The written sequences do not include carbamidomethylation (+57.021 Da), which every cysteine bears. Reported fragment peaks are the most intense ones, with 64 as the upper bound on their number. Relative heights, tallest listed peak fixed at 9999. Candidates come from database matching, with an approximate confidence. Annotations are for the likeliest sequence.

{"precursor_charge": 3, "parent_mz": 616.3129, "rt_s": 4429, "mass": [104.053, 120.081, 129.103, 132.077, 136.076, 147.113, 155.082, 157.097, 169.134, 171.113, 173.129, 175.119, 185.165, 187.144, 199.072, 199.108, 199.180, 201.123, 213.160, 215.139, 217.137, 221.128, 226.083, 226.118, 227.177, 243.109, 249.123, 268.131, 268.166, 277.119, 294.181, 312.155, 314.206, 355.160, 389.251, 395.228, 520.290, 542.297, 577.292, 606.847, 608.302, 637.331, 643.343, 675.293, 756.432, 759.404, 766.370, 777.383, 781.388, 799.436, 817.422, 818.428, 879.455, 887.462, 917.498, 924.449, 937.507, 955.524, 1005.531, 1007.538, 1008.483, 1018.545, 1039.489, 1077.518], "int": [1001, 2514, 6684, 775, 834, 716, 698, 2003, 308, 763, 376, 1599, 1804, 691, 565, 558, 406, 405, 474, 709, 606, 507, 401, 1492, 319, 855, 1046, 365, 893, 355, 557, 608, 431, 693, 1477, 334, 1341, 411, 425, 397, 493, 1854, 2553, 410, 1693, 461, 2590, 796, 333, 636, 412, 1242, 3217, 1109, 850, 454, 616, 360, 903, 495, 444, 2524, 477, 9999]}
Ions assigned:
104.053	imm(M)
120.081	imm(F)
129.103	y1-H2O
147.113	y1
155.082	b2-H2O
268.166	b3-H2O
294.181	y2
395.228	y3
542.297	y4
643.343	y5
756.432	y6
781.388	y14++
879.455	y16-H2O++
887.462	y7
Best candidate: ATLPTSSSSQMITFTFK
Confidence: 0.99
Modifications: none | Chemical formula: C82H131N19O27S | Source protein: AT28824p (Pgm2a, Q86NU8) | Residues: 564-580 | Precursor neutral mass: 1845.917 Da

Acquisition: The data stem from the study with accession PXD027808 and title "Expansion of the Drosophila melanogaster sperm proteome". The sample was obtained from Drosophila melanogaster. The sample: strain: w1118; material: sperm from seminal vesicles; time: 7 days old; medium: cornmeal medium. The protease used was trypsin. Measurements were performed with Q Exactive as the instrument.